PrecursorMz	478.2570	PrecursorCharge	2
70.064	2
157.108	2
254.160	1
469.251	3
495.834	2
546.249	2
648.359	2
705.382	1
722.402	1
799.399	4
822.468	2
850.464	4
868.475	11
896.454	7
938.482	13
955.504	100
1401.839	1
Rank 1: RPRPGTGQS
Confidence: probable, 90%
Mods: none | Calculated monoisotopic mass: 954.4995 Da | Precursor error: -0.1 ppm | Intensity explained: 77% | Backbone bonds with an ion: 5 of 8 | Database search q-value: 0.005 | From protein: PDZ and LIM domain protein 7 (PDLIM7, Q9NR12) | Species: Homo sapiens | Stretches of unproven order: P4-G7
What each peak is: [(955.50, "precursor"), (799.40, "y8"), (850.46, "b8"), (469.25, "precursor-18^2"), (70.06, "immonium P"), (822.47, "a8"), (546.25, "y6"), (648.36, "b6-17"), (254.16, "b2"), (705.38, "b7-17"), (722.40, "b7")]

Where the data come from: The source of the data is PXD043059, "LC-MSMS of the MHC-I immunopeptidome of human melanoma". The sample derives from Homo sapiens. Recorded for this sample: extract: MHC class I immunoprecipitated peptides. Keep in mind that nobody digested this sample with a protease before measuring it. Tandem mass spectra were obtained on orbitrap.